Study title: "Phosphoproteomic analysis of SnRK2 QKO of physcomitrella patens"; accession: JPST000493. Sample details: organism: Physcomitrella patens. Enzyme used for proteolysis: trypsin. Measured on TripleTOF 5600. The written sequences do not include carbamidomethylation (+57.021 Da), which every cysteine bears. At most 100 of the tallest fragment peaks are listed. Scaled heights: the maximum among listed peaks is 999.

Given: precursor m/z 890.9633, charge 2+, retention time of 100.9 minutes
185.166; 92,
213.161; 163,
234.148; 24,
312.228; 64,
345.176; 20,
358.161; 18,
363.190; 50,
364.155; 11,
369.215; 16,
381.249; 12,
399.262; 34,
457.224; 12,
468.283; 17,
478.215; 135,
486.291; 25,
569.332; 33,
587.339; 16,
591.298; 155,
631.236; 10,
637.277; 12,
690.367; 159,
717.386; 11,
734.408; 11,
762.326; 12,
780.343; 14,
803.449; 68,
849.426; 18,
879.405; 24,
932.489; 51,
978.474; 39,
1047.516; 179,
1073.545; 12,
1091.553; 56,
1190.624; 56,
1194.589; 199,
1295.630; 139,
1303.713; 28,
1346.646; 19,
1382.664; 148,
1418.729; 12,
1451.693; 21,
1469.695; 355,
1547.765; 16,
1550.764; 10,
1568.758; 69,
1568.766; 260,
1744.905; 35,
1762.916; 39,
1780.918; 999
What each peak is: {"234.148": "y2", "363.190": "y3", "478.215": "y4", "591.298": "y5", "690.367": "y6", "803.449": "y7", "932.489": "y8", "1047.516": "y9", "1194.589": "y10", "1295.630": "y11", "1382.664": "y12", "1469.695": "y13", "1568.766": "y14", "213.161": "b2", "312.228": "b3", "399.262": "b4", "486.291": "b5", "587.339": "b6", "734.408": "b7", "849.426": "b8", "978.474": "b9", "1091.553": "b10", "1190.624": "b11", "1303.713": "b12", "1418.729": "b13", "1547.765": "b14", "345.176": "y3-H2O", "1451.693": "y13-H2O", "1550.764": "y14-H2O", "381.249": "b4-H2O", "468.283": "b5-H2O", "569.332": "b6-H2O", "1073.545": "b10-H2O", "185.166": "a2", "1780.918": "p", "358.161": "DEI internal"}
Ranking:
  IVVSSTFDEIVLDESK | confident, 99%
Modified residues: none; Formula: C79H129N17O29; Precursor error: -1.2 ppm; Share of listed intensity explained: 93%; Backbone bonds with an ion: 13 of 15; Observed mass: 1779.912 Da